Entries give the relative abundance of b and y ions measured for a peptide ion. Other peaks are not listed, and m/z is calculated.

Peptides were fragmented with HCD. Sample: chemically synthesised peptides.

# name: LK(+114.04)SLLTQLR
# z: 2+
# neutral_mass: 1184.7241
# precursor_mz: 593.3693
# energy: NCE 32
830.509: 100% "y(7)"
743.477: 26% "y(6)"
536.827: 19% "y(8)(2+)"
630.393: 17% "y(5)"
517.309: 15% "y(4)"
356.229: 12% "b(2)"
175.119: 7% "y(1)"
443.261: 7% "b(3)"
1072.647: 6% "y(8)"
416.262: 4% "y(3)"
288.203: 3% "y(2)"
556.345: 3% "b(4)"
669.429: 3% "b(5)"
1011.620: 1% "b(8)"
//

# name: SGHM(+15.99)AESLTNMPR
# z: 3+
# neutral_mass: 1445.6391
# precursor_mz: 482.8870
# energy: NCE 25
618.303: 100% "y(5)"
517.255: 80% "y(4)"
716.267: 35% "b(7)"
272.172: 28% "y(2)"
403.212: 27% "y(3)"
629.235: 18% "b(6)"
309.655: 14% "y(5)(2+)"
358.637: 13% "b(7)(2+)"
829.351: 13% "b(8)"
465.703: 12% "b(9)(2+)"
818.419: 12% "y(7)"
500.192: 8% "b(5)"
731.387: 8% "y(6)"
315.121: 7% "b(6)(2+)"
429.155: 7% "b(4)"
282.120: 5% "b(3)"
415.179: 5% "b(8)(2+)"
175.119: 4% "y(1)"
259.131: 3% "y(4)(2+)"
366.197: 3% "y(6)(2+)"
522.724: 2% "b(10)(2+)"
588.245: 2% "b(11)(2+)"
930.399: 2% "b(9)"
1044.442: 2% "b(10)"
250.600: 1% "b(5)(2+)"
//

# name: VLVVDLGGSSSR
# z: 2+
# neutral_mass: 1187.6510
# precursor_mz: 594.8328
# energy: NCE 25
213.160: 100% "b(2)"
877.437: 78% "y(9)"
778.369: 74% "y(8)"
550.258: 73% "y(6)"
976.506: 62% "y(10)"
312.228: 61% "b(3)"
663.342: 28% "y(7)"
493.237: 20% "y(5)"
488.757: 18% "y(10)(2+)"
526.324: 13% "b(5)"
411.297: 12% "b(4)"
639.408: 8% "b(6)"
436.215: 5% "y(4)"
545.299: 5% "y(11)(2+)"
349.183: 3% "y(3)"
439.222: 3% "y(9)(2+)"
696.429: 3% "b(7)"
1089.590: 3% "y(11)"
262.151: 2% "y(2)"
175.119: 1% "y(1)"
//

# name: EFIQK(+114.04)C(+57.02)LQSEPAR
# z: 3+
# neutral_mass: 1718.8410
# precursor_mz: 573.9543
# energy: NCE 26
559.283: 100% "y(5)"
687.342: 55% "y(6)"
601.801: 54% "y(9)(2+)"
343.209: 47% "y(3)"
722.372: 43% "y(11)(2+)"
665.830: 36% "y(10)(2+)"
277.118: 25% "b(2)"
472.251: 16% "y(4)"
800.426: 13% "y(7)"
480.732: 12% "y(8)(2+)"
960.457: 8% "y(8)"
390.202: 6% "b(3)"
175.119: 4% "y(1)"
400.717: 4% "y(7)(2+)"
517.260: 4% "b(7)(2+)"
518.261: 4% "b(4)"
760.399: 3% "b(5)"
795.906: 3% "y(12)(2+)"
920.429: 3% "b(6)"
1033.514: 3% "b(7)"
1202.595: 3% "y(9)"
172.108: 2% "y(3)(2+)"
280.145: 2% "y(5)(2+)"
581.290: 2% "b(8)(2+)"
773.372: 2% "b(12)(2+)"
246.156: 1% "y(2)"
460.718: 1% "b(6)(2+)"
//

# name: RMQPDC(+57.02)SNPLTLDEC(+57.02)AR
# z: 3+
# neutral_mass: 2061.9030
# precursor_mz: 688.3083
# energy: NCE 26
864.388: 100% "y(7)"
989.393: 97% "b(8)"
650.256: 51% "y(5)"
537.766: 40% "y(9)(2+)"
763.340: 38% "y(6)"
416.207: 33% "b(3)"
1074.525: 29% "y(9)"
543.726: 26% "b(9)(2+)"
495.200: 21% "b(8)(2+)"
535.229: 19% "y(4)"
628.287: 16% "b(5)"
650.792: 14% "b(11)(2+)"
977.472: 12% "y(8)"
600.268: 10% "b(10)(2+)"
788.318: 9% "b(6)"
875.350: 9% "b(7)"
432.698: 6% "y(7)(2+)"
394.663: 5% "b(6)(2+)"
406.187: 5% "y(3)"
1199.530: 3% "b(10)"
175.119: 2% "y(1)"
314.647: 2% "b(5)(2+)"
513.260: 2% "b(4)"
824.359: 2% "y(14)(2+)"
//

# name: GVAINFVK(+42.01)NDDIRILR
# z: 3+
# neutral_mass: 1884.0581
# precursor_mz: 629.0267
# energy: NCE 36
772.931: 100% "y(12)(2+)"
715.909: 51% "y(11)(2+)"
228.134: 50% "b(3)"
642.375: 45% "y(10)(2+)"
157.097: 42% "b(2)"
592.841: 37% "y(9)(2+)"
335.740: 31% "y(5)(2+)"
864.991: 30% "y(14)(2+)"
175.119: 24% "y(1)"
670.472: 22% "y(5)"
829.473: 22% "y(13)(2+)"
393.253: 16% "y(6)(2+)"
450.767: 9% "y(7)(2+)"
507.788: 7% "y(8)(2+)"
785.499: 7% "y(6)"
401.287: 6% "y(3)"
288.203: 3% "y(2)"
900.526: 3% "y(7)"
1184.675: 3% "y(9)"
1014.569: 2% "y(8)"
341.218: 1% "b(4)"
557.388: 1% "y(4)"
//

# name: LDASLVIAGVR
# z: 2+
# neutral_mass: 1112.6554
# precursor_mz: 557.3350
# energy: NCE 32
614.398: 100% "y(6)"
515.330: 81% "y(5)"
229.118: 62% "b(2)"
885.552: 50% "y(9)"
814.515: 45% "y(8)"
727.482: 42% "y(7)"
402.246: 32% "y(4)"
1000.579: 27% "y(10)"
331.209: 19% "y(3)"
300.155: 17% "b(3)"
387.187: 16% "b(4)"
175.119: 10% "y(1)"
500.271: 7% "b(5)"
599.340: 3% "b(6)"
274.187: 2% "y(2)"
//